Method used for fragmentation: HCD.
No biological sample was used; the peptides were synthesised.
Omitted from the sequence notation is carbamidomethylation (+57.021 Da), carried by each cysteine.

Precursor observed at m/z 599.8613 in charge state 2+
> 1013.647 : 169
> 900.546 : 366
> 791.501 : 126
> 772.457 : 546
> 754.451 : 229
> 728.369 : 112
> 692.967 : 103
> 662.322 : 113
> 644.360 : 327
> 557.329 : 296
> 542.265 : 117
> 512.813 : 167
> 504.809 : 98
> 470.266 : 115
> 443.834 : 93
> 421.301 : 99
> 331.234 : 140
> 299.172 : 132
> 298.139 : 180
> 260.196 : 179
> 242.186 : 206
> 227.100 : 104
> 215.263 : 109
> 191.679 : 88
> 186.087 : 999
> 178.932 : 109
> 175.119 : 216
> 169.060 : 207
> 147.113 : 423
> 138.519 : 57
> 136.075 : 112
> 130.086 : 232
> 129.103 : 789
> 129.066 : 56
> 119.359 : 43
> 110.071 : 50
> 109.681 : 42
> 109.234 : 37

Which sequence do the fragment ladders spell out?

The precursor's neutral mass is 1197.708 Da, given m/z 599.8613 and charge 2+.

For the y series, read from the C-terminus and start from water plus a proton (19.018):
y1 147.113: +128.095 = K
y2 260.196: +113.083 = L/I
y3 331.234: +71.038 = A
y5 557.329: +226.095 = tentatively E + P, order unknown
y6 644.360: +87.031 = S
y7 772.457: +128.097 = K
y8 900.546: +128.089 = K
The whole peptide (MH+) lies 298.17 above the last y ion, matching unidentified residues

From a start of one proton (1.007), the b ions read from the N-terminal end:
b2 186.087: +185.080 = tentatively A + N, or G + Q, order unknown
b3 299.172: +113.085 = L/I

What the steps support is <gap 185.080>LKKS<gap 226.095>ALK; they leave the rest open. L = Leu or Ile.

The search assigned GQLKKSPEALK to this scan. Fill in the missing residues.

185.080 Da is GQ, whose residues add up to 185.080.
226.095 Da is PE, whose residues add up to 226.095.
The whole peptide comes to 1197.708 Da, against 1197.708 measured.

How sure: confident
Assignments:
* 147.113 = y1
* 260.196 = y2
* 331.234 = y3
* 557.329 = y5
* 644.360 = y6
* 772.457 = y7
* 900.546 = y8
* 186.087 = b2
* 299.172 = b3
* 470.266 = b9 2+
* 129.103 = y1-H2O
* 130.086 = y1-NH3
* 242.186 = y2-H2O
* 754.451 = y7-H2O
* 169.060 = b2-NH3
* 298.139 = internal PEA